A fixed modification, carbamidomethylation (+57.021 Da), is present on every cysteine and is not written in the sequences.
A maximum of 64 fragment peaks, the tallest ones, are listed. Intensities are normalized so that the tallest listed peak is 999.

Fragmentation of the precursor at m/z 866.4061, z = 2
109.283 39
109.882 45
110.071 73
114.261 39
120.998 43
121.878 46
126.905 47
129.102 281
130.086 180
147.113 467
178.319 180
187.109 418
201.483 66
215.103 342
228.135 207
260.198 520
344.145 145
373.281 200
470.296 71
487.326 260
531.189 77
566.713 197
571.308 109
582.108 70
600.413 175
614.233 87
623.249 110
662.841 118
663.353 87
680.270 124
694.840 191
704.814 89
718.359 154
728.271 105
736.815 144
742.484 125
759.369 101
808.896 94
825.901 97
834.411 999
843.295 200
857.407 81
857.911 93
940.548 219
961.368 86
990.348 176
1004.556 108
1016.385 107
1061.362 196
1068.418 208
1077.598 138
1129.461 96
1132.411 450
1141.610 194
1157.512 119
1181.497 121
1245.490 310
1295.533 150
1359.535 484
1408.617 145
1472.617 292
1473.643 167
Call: DVESCHDM[+15.9949]AALNILK
Estimated confidence: 99%
Also possible: n/a
Calculated mass: 1730.7968 Da
Intensity explained: 82%
Cleavages seen: 13 of 14
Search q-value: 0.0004
Taxon: Homo sapiens
Neutral mass: 1730.798 Da
Stretches of unproven order: S4-C5
Fragment ions: y1+ (147.113); y2+ (260.198); y3+ (373.281); y4+ (487.326); y5+ (600.413); y7+ (742.484); y9+ (1004.556); y10+ (1141.610); y10++ (571.308); y12++ (694.840); y13++ (759.369); y14++ (808.896); b2+ (215.103); b3+ (344.145); b6+ (728.271); b7+ (843.295); b8+ (990.348); b9+ (1061.362); b9++ (531.189); b10+ (1132.411); b10++ (566.713); b11+ (1245.490); b11++ (623.249); b12+ (1359.535); b12++ (680.270); b13+ (1472.617); b13++ (736.815); y1-H2O+ (129.102); y1-NH3+ (130.086); y4-NH3+ (470.296); y9-CH4SO+ (940.548); y12-CH4SO++ (662.841); b11-CH4SO+ (1181.497); b12-CH4SO+ (1295.533); b13-CH4SO+ (1408.617); a2+ (187.109); precursor-CH4SO++ (834.411); precursor-H2O++ (857.407); internal LN (228.135); immonium H (110.071); precursor-H2O++ M+1 (857.911)

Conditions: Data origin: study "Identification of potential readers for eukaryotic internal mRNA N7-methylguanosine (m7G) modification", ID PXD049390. The analysed material came from Homo sapiens. Recorded for this sample: strain: HepG2; material: cell lysate; extract: biotinylated RNA probe streptavidin pull-down; fraction: gel band 05. The digest was prepared with trypsin. Note that the instrument was Orbitrap Fusion Lumos.